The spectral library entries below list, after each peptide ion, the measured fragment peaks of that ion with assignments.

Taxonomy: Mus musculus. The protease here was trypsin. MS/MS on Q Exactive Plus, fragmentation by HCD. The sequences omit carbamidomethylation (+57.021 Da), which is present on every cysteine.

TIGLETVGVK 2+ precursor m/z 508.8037
72.081:8% = imm V
74.061:5% = a1
84.045:3% = imm E-H2O
84.081:6% = imm K-NH3
86.097:35% = imm L/I
89.164:2%
101.071:9%
110.071:8%
120.081:4%
129.102:6% = y1-H2O
130.086:3% = y1-NH3
136.076:6%
142.122:4%
143.118:6% = internal IG-CO
147.112:6% = y1
157.133:11%
171.113:3% = internal IG
175.119:6%
185.128:4%
187.108:9%
187.144:100% = a2
191.081:2%
215.138:12% = b2
219.116:3%
272.159:4% = b3
303.202:10% = y3
401.201:3% = internal GLET
402.272:4% = y4
482.257:2%
503.317:6% = y5
525.277:2%
534.283:3%
539.282:3%
557.291:3%
605.305:4%
632.360:6% = y6
638.351:2%
745.444:3% = y7
802.465:49% = y8
930.493:4%
Confidence: confident, 99%

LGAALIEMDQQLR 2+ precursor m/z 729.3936
101.071:17% = imm Q
110.071:34%
120.081:51%
129.102:43%
130.086:17%
136.075:44%
147.112:19%
155.081:17%
159.091:16%
171.112:34% = b2
175.118:46% = y1
182.044:16%
185.164:24%
187.086:16%
197.128:16%
199.180:21%
200.102:23% = internal GAA
242.149:41% = b3
285.191:30% = a4
302.113:20%
313.186:54% = b4
381.252:17%
398.274:31% = a5
426.269:29% = b5
544.321:31% = y4
620.332:28%
647.290:19%
653.280:16%
659.345:19% = y5
734.375:31%
760.380:19%
790.385:41% = y6
873.462:28%
880.414:17%
919.427:100% = y7
970.484:16%
972.534:21%
1032.512:97% = y8
1042.523:16% = b10
1145.599:37% = y9
Confidence: confident, 99%

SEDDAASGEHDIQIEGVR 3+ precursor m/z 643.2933
136.075:21%
147.112:16%
154.050:27%
171.076:28%
175.119:34% = y1
180.101:9%
187.071:10% = internal DA
189.087:100% = a2
214.119:15%
216.098:9% = internal ASG
217.081:65% = b2
231.061:13% = internal DD
235.143:14%
302.098:21% = internal DDA
331.208:20% = y3
332.107:15% = b3
460.252:19% = y4
533.786:33% = y9²⁺
573.334:16% = y5
626.818:19% = y11²⁺
659.346:58%
670.332:36% = y12²⁺
701.393:33% = y6
705.851:37% = y13²⁺
741.372:33% = y14²⁺
754.453:11%
758.415:27%
767.333:11%
798.883:26% = y15²⁺
814.478:27% = y7
817.383:22%
847.390:16% = y16-H2O²⁺
856.395:72% = y16²⁺
887.459:15%
929.506:47% = y8
1002.480:23%
1066.562:35% = y9
1073.523:25%
1252.632:19% = y11
1339.659:18% = y12
Confidence: confident, 99%

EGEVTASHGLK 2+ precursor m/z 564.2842
84.047:2%
84.083:3%
86.099:3% = imm L/I
101.073:2%
102.057:4%
110.073:4% = imm H
129.104:7%
130.052:2%
130.087:2% = y1-NH3
147.115:5% = y1
158.094:2%
169.061:3% = b2-H2O
175.119:10%
187.071:3% = b2
201.124:2%
259.074:2%
260.197:3% = y2
270.109:2%
271.176:3%
298.103:4% = b3-H2O
305.080:3%
316.114:4% = b3
317.218:2% = y3
351.167:2%
364.164:2%
369.177:2%
454.277:2% = y4
473.259:4%
482.272:2%
500.282:100%
541.311:3% = y5
546.275:5%
547.265:2%
548.283:2%
555.288:2% = prec-H2O²⁺
612.347:5% = y6
679.303:2%
713.393:13% = y7
721.416:2%
812.461:4% = y8
Confidence: fairly confident, 90%